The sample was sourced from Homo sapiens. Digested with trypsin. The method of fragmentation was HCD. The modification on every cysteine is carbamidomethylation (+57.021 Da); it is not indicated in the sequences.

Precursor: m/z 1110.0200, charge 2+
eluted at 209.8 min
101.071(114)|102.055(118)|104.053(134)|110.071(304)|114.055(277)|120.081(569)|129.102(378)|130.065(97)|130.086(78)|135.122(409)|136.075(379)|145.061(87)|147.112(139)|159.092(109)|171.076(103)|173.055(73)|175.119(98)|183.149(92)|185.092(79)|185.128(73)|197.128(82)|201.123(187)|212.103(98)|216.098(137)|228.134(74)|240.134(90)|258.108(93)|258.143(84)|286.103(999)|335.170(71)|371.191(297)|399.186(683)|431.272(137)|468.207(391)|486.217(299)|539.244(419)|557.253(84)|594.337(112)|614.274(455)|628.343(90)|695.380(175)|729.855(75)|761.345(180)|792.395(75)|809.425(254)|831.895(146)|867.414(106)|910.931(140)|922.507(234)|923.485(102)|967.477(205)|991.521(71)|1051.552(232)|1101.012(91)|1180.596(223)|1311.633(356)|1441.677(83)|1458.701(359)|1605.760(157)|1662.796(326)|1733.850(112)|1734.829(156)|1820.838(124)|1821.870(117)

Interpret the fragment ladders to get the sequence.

The precursor ion (m/z 1110.0200, charge 2+) has a neutral mass of 2218.025 Da.

Take water plus a proton (19.018) as the start and read the y series from the C-terminus:
y1 147.112: +128.094 = K
y3 431.272: +284.160 = a gap that may be Q + R (this step gives no order)
y4 594.337: +163.065 = Y
y5 695.380: +101.043 = T
y6 809.425: +114.045 = N
y7 922.507: +113.082 = L/I
y8 1051.552: +129.045 = E
y9 1180.596: +129.044 = E
y10 1311.633: +131.037 = M
y11 1458.701: +147.068 = F
y12 1605.760: +147.059 = F
y13 1662.796: +57.036 = G
Last y ion to MH+: 556.24 = a gap, left open

Starting from a proton (1.007), the b series reads from the N-terminus:
b1 114.055: +113.048 = A with the terminal +42.01
b2 171.076: +57.021 = G
b3 286.103: +115.027 = D
b4 399.186: +113.083 = L/I
b5 486.217: +87.031 = S
b6 557.253: +71.036 = A
b7 614.274: +57.021 = G
b8 761.345: +147.071 = F

Sequence with mass gaps: (+42.01)-AGDLSAGFFMEELNTY<284.160>K. Mass does not tell L from I, so L stands for either.

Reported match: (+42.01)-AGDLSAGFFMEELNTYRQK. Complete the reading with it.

The gap of 284.160 is RQ, calculated 284.160.
Whole peptide: calculated 2218.036 Da, measured 2218.025.

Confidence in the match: very high
Assignments: b3 (286.10); b4 (399.19); imm F (120.08); b7 (614.27); b6-H2O (539.24); b5-H2O (468.21); imm Y (136.08); y1-H2O (129.10); y11 (1458.70); y10 (1311.63); y13 (1662.80); b5 (486.22); a4 (371.19); b1 (114.06); y6 (809.43); y7 (922.51); y8 (1051.55); y9 (1180.60); y16++ (967.48); LS internal (201.12); b8 (761.35); y5 (695.38); y12 (1605.76); y13++ (831.90); y15++ (910.93); y1 (147.11); NT internal (216.10); y3 (431.27); imm M (104.05); y15 (1820.84); imm E (102.06); imm Q (101.07); y4 (594.34); y14++ (867.41); b2 (171.08); a3 (258.11); precursor-H2O++ (1101.01); GD-CO internal (145.06); b6 (557.25); y2-NH3 (258.14); y11-NH3 (1441.68); y1-NH3 (130.09); y11++ (729.86); y6-NH3 (792.40); LN internal (228.13); GD internal (173.06)